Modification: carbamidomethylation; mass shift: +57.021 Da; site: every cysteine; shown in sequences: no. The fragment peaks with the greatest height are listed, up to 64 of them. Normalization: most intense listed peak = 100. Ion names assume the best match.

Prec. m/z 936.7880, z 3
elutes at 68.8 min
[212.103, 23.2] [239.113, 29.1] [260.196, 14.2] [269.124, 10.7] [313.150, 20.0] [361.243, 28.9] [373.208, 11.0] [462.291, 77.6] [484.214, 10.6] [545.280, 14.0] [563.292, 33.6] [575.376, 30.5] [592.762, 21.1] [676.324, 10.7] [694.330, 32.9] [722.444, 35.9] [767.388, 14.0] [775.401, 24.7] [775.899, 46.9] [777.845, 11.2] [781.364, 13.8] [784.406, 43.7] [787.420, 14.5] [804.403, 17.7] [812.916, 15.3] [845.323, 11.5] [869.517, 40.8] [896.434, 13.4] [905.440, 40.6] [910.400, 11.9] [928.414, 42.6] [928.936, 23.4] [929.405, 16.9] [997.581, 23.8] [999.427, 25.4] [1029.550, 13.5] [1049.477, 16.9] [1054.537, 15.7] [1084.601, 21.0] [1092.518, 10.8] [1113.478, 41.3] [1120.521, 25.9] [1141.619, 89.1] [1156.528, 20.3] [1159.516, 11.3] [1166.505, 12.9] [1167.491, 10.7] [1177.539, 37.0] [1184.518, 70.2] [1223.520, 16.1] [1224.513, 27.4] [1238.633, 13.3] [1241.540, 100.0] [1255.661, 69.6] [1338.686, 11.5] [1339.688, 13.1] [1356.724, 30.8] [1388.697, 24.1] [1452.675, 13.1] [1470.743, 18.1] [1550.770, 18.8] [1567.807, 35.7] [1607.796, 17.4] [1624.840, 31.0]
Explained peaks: 260.196 [y_2], 361.243 [y_3], 462.291 [y_4], 575.376 [y_5], 722.444 [y_6], 869.517 [y_7], 997.581 [y_8], 1084.601 [y_9], 1141.619 [y_10], 1255.661 [y_11], 1356.724 [y_12], 1470.743 [y_13], 1567.807 [y_14], 784.406 [y_14++], 1624.840 [y_15], 812.916 [y_15++], 239.113 [b_2], 563.292 [b_6], 694.330 [b_7], 781.364 [b_8], 999.427 [b_10], 1113.478 [b_11], 1184.518 [b_12], 592.762 [b_12++], 1241.540 [b_13], 1238.633 [y_11-NH3], 1338.686 [y_12-H2O], 1339.688 [y_12-NH3], 1550.770 [y_14-NH3], 775.401 [y_14-H2O++], 775.899 [y_14-NH3++], 1607.796 [y_15-NH3], 804.403 [y_15-NH3++], 545.280 [b_6-H2O], 676.324 [b_7-H2O], 910.400 [b_9-H2O], 1049.477 [b_11-CH4SO], 1120.521 [b_12-CH4SO], 1166.505 [b_12-H2O], 1167.491 [b_12-NH3], 1177.539 [b_13-CH4SO], 1223.520 [b_13-H2O], 1224.513 [b_13-NH3], 1156.528 [a_12], 212.103 [int(PN)], 269.124 [int(GPN)], 313.150 [int(PNT)], 484.214 [int(PNTNG)]
Likeliest peptide: HTGPGIMSM[+15.9949]ANAGPNTNGSQFFITTIK
Match probability: 0.99
Calculated mass: 2807.3371 Da; Error: +1.8 ppm; Explained intensity: 83%; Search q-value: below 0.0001; Measured neutral mass: 2807.342 Da

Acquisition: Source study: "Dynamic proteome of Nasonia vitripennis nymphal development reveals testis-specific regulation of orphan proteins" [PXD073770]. Species sampled: Nasonia vitripennis. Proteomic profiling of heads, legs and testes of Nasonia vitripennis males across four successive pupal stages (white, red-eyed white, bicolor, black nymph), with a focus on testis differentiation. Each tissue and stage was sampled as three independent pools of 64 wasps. Proteolysis: trypsin. The spectra were recorded on Q Exactive HF.